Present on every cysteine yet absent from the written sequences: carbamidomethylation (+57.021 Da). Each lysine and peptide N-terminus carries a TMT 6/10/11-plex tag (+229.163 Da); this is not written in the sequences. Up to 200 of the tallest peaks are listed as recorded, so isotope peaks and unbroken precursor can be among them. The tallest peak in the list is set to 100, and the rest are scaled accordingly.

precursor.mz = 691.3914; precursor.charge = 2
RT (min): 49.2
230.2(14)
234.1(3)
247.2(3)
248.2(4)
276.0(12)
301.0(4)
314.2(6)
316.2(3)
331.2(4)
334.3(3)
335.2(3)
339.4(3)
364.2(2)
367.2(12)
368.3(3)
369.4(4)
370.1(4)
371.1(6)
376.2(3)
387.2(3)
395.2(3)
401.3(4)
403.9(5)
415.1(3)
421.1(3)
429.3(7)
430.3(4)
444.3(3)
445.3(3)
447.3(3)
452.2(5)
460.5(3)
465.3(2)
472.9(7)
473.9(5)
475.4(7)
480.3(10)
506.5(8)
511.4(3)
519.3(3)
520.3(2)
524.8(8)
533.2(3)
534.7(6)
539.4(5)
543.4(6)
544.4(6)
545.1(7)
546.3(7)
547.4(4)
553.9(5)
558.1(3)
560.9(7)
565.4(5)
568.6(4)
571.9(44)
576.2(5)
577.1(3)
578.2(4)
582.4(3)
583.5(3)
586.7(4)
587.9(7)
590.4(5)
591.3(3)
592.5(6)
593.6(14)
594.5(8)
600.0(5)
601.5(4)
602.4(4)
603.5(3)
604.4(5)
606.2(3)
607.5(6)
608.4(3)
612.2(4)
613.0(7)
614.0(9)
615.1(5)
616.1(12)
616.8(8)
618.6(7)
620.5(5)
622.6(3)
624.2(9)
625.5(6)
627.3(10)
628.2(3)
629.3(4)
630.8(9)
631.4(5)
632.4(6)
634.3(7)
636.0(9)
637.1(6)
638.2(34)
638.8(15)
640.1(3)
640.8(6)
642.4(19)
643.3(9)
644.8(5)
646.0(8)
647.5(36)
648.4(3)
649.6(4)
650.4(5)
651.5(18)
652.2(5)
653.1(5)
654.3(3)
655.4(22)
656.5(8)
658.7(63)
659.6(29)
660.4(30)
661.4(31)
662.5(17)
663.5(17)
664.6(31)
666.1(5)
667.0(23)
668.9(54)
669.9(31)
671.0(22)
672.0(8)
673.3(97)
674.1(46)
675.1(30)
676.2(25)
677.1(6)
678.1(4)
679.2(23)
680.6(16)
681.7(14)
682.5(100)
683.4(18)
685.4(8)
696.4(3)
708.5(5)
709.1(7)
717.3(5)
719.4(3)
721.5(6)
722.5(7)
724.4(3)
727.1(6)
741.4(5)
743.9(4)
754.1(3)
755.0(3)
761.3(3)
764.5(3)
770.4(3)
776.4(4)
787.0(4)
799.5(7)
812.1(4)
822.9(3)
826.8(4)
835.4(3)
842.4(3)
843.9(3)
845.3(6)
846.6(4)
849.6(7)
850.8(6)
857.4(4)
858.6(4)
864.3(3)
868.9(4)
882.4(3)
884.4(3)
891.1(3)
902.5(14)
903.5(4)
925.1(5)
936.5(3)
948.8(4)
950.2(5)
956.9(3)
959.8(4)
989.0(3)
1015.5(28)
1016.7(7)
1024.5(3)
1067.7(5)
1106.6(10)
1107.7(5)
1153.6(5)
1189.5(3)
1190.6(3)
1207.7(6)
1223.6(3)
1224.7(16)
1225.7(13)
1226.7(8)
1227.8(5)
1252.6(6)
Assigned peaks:
* 276.0 = y2
* 533.2 = y4
* 661.4 = y5
* 902.5 = y7
* 1015.5 = y8
* 367.2 = b1
* 480.3 = b2
* 593.6 = b3
* 721.5 = b4
* 1106.6 = b7
* 1207.7 = b8
* 565.4 = a3
* 682.5 = parent-H2O²⁺
* 368.3 = b1 13C
* 662.5 = y5 13C
* 903.5 = y7 13C
* 1016.7 = y8 13C
* 1107.7 = b7 13C
Likeliest peptide: HILQQQETR
Chance of being right: 90%
Mods: only the fixed ones
Chemical formula: C56[13C]4H101N18[15N]O18
Calculated monoisotopic mass: 1380.7677 Da
Intensity explained: 16%
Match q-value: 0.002
Protein: Probable helicase with zinc finger domain (HELZ, P42694)
Residues: 684-692

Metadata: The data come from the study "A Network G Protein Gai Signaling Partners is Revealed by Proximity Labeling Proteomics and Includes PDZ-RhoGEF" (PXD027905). Organism: Homo sapiens. Proteins were proteolysed with trypsin. The instrument in this experiment was Orbitrap Fusion; ions were fragmented by CID. Expect fragment mass errors of up to 0.5 m/z.